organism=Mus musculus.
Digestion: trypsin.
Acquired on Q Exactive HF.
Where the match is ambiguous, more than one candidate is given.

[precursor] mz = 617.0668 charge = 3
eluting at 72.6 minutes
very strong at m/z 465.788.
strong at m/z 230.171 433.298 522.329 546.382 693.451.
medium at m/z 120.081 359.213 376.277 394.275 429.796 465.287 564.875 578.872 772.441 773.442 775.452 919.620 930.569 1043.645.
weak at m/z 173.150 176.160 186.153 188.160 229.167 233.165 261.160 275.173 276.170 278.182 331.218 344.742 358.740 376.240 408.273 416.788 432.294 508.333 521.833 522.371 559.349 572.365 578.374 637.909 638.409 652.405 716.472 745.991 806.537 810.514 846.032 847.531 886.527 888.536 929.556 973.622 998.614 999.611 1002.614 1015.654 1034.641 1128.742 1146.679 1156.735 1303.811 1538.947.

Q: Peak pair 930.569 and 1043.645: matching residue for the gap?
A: They sit 113.076 apart, and that matches leucine or isoleucine (L/I) (residue mass 113.084).

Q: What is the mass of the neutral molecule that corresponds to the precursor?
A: 1848.179 Da, obtained as 3 × (m/z − 1.00728).

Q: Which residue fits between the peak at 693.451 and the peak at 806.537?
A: A difference of 113.086 is observed; it matches leucine or isoleucine (L/I), residue mass 113.084.

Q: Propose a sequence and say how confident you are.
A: [TMT6plex]-EK[TMT6plex]VDLLFLGK[TMT6plex]
Chance of being right: 0.99
Not ruled out: none close

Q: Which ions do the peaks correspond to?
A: 465.79 (b4++), 433.30 (y2), 230.17 (tag ion), 522.33 (b5++), 693.45 (y4), 546.38 (y3), 930.57 (b4), 578.87 (b6++), 120.08 (imm F), 919.62 (y6), 376.28 (y1), 359.21 (b1), 1043.65 (b5), 652.41 (b7++), 806.54 (y5), 358.74 (b2++), 331.22 (a1), 233.17 (int(LF-CO)), 1034.64 (y7), 1156.74 (b6), 1015.65 (a5), 408.27 (b3++), 1128.74 (a6), 572.37 (int(K[TMT6plex]VD)), 261.16 (int(LF)), 745.99 (y9++), 716.47 (b2), 1303.81 (b7)

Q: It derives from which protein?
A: Electron transfer flavoprotein subunit beta (Etfb, Q9DCW4), residues 115 to 124 (not unique: other genes encoding it, 1).

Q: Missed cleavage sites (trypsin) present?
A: 1 missed, following K2.